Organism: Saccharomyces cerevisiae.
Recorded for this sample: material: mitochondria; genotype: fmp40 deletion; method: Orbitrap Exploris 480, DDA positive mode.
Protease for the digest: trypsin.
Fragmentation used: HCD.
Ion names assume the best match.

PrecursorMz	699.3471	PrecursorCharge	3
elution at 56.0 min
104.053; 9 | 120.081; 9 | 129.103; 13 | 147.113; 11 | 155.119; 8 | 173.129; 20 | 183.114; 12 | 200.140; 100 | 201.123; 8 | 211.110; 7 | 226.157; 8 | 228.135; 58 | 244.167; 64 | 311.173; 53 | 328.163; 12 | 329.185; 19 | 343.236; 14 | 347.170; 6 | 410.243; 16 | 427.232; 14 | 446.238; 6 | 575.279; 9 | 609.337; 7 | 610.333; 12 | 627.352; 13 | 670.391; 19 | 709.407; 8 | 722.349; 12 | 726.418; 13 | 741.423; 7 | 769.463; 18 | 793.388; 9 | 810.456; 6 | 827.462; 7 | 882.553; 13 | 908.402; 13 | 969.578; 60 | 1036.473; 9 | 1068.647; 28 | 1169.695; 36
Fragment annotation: b7 670.391, y6 722.349, y7 793.388, imm(F) 120.081, imm(M) 104.053, y5 575.279, y9 1036.473, b8 741.423, y3 347.170, y4 446.238, b9-H2O 810.456
Sequence: KGSQGVIASTMQDAFEVGDR
Certainty: 0.90
Chemical formula: C87H142N26O32S
Calculated monoisotopic mass: 2095.0004 Da
Error: +9.1 ppm
Backbone bonds with an ion: 8 of 19
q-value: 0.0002
Measured neutral mass: 2095.019 Da